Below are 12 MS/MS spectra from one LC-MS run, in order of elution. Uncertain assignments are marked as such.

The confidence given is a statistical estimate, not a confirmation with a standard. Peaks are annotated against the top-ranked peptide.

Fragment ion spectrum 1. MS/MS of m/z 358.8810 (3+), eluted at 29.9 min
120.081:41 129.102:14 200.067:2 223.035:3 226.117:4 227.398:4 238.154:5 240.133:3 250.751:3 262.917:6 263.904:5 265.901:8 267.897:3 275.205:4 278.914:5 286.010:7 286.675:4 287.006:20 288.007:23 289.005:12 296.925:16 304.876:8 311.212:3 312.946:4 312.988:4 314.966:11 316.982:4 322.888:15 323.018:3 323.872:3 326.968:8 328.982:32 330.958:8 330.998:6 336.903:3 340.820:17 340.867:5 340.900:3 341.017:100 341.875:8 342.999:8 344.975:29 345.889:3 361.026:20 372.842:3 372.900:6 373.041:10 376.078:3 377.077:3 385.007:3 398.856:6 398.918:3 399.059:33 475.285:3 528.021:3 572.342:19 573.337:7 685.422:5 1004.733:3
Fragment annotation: {"275.205": "y2", "475.285": "y4", "572.342": "y5", "286.675": "y5 2+", "685.422": "y6", "129.102": "y1-H2O", "120.081": "imm(F)"}
Assignment: FNKIPAEKK
Estimated confidence: medium

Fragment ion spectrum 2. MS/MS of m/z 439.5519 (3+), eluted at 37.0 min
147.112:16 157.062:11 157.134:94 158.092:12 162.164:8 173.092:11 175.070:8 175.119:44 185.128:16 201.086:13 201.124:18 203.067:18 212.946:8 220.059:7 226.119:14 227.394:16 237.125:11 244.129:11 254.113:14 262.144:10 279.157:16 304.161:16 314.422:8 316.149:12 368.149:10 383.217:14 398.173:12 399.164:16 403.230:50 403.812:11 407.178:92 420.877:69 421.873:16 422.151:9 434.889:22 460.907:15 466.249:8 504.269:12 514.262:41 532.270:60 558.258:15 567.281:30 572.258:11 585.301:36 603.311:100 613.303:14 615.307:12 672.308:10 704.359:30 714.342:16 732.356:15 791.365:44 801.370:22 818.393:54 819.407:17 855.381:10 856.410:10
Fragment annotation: {"175.119": "y1", "304.161": "y2", "403.230": "y3", "532.270": "y4", "603.311": "y5", "732.356": "y6", "514.262": "b5", "585.301": "b6", "714.342": "b7", "158.092": "y1-NH3", "567.281": "b6-H2O"}
Assignment: GVKDNAEAEVER
Estimated confidence: high
Molecular formula: C53H89N17O22
Bonds covered: 7 of 11
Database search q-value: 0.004

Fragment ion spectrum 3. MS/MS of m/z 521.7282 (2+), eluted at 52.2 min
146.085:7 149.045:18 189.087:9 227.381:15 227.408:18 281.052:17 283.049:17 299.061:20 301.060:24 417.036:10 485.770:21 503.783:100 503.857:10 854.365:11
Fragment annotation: {"854.365": "y6", "189.087": "b2"}
Assignment: STYNWDEK
Estimated confidence: low

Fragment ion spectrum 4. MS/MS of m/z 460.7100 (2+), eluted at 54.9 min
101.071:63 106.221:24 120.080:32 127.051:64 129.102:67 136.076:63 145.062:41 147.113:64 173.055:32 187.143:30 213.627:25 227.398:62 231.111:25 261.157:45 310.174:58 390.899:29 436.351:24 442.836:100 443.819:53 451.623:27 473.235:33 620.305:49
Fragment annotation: {"147.113": "y1", "310.174": "y2", "473.235": "y3", "620.305": "y4", "173.055": "b2", "129.102": "y1-H2O", "145.062": "a2", "101.071": "imm(Q)", "120.080": "imm(F)", "136.076": "imm(Y)"}
Assignment: GDQFYYK
Estimated confidence: fairly high
Molecular formula: C44H57N9O13
Bonds covered: 5 of 6
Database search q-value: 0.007

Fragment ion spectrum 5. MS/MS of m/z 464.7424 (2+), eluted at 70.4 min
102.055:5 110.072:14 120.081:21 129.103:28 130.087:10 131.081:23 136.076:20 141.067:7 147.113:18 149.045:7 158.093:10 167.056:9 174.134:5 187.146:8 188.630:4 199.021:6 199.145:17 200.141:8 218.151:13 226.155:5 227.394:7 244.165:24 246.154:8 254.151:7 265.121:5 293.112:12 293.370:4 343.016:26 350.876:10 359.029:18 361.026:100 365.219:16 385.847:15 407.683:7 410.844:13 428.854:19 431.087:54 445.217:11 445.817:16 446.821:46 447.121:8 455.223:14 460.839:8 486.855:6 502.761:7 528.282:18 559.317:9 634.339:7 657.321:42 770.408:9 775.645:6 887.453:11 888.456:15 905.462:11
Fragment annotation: no assignments
Assignment: no confident match

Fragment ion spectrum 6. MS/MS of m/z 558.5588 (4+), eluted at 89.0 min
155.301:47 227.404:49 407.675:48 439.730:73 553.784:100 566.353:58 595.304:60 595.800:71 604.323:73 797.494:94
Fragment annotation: {"797.494": "y7", "439.730": "b8 2+", "553.784": "b10 2+", "595.304": "b11-H2O 2+", "595.800": "b11-NH3 2+"}
Assignment: ERAVGHEVIDTLNPAQQIIK
Estimated confidence: low

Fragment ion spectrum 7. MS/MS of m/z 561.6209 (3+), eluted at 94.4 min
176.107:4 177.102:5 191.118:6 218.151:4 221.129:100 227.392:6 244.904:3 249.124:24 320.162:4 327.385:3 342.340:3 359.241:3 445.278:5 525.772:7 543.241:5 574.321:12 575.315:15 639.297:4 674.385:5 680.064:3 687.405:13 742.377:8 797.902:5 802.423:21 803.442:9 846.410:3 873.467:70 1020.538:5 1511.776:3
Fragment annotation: {"359.241": "y3", "575.315": "y5", "674.385": "y6", "742.377": "y12 2+", "846.410": "b7", "797.902": "y13-NH3 2+"}
Assignment: AQDDRLFYVSEAIR
Estimated confidence: fairly high
Molecular formula: C74H115N21O24
Bonds covered: 5 of 13
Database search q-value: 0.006

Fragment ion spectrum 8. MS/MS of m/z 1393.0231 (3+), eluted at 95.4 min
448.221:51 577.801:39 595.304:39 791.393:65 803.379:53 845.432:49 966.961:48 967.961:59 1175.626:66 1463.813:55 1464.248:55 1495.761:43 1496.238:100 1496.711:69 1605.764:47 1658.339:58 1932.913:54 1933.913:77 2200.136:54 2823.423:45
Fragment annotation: {"1175.626": "y10", "1605.764": "y14", "803.379": "y14 2+", "1932.913": "y17", "966.961": "y17 2+", "1495.761": "y28 2+", "448.221": "b4", "2823.423": "b28-CH4SO", "1933.913": "y17 isotope"}
Assignment: TAQFVQSTPVQPAPAPEVEPVAPTEPM(ox)ADFQQASQNKPK
Estimated confidence: low

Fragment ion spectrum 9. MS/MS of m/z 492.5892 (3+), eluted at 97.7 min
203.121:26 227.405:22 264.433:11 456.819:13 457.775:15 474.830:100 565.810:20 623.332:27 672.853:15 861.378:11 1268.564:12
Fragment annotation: {"457.775": "y7 2+", "565.810": "y9 2+", "623.332": "y10 2+", "672.853": "y11 2+", "203.121": "a2"}
Assignment: MVDTDIEDIIRR
Estimated confidence: fairly high
Molecular formula: C61H106N18O22S
Bonds covered: 4 of 11
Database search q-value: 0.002

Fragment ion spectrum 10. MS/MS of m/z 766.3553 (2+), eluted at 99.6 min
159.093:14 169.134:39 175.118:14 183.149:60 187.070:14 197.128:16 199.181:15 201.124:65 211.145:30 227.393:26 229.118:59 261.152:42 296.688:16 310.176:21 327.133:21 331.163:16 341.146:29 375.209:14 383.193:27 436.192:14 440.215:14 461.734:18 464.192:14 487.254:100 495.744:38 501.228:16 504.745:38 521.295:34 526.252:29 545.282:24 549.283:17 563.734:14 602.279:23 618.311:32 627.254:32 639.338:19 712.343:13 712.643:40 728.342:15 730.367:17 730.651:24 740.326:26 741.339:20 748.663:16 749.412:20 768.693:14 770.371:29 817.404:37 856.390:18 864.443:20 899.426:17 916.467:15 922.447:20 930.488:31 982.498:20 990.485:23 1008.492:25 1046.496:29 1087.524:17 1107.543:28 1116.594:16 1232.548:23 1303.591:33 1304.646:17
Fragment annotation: {"310.176": "y2", "526.252": "y4", "639.338": "y5", "770.371": "y6", "899.426": "y7", "1046.496": "y8", "1232.548": "y10", "1303.591": "y11", "229.118": "b2", "201.124": "a2"}
Assignment: VEAGEFEMITDYK
Estimated confidence: fairly high
Molecular formula: C68H102N14O24S
Bonds covered: 8 of 12
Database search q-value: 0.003

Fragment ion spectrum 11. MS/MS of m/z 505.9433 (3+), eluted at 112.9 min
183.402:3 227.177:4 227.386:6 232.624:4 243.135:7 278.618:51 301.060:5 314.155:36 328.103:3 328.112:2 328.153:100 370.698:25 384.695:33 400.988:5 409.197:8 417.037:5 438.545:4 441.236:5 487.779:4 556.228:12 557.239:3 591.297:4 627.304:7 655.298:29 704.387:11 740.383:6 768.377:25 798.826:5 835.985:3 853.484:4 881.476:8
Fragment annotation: no assignments
Assignment: unidentified

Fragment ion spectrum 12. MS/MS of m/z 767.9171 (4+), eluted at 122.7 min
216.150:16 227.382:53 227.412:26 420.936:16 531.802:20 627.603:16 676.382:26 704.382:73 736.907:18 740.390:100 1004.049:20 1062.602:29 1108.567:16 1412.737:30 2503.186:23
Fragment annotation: {"1412.737": "y12", "1004.049": "y18 2+", "1062.602": "b10", "531.802": "b10 2+", "736.907": "b14 2+"}
Assignment: KPKPSPVQAEPLEAAITSSMTNFDILKR
Estimated confidence: low

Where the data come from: The material is from Streptococcus pneumoniae D39. Cells grown in C+Y to OD600 0.2, detergent lysis and sonication, GFP-Trap pull-down; on-bead miST digestion (deoxycholate, chloroacetamide, Trypsin/LysC), SCX desalting; LC-MS/MS on Orbitrap Exploris 480. Sample conditions: strain: D39; material: cell lysate; medium: C+Y medium; time: exponential phase (OD600 0.2); extract: GFP-Trap pull-down. Enzyme: trypsin. Data were collected on Orbitrap Exploris 480.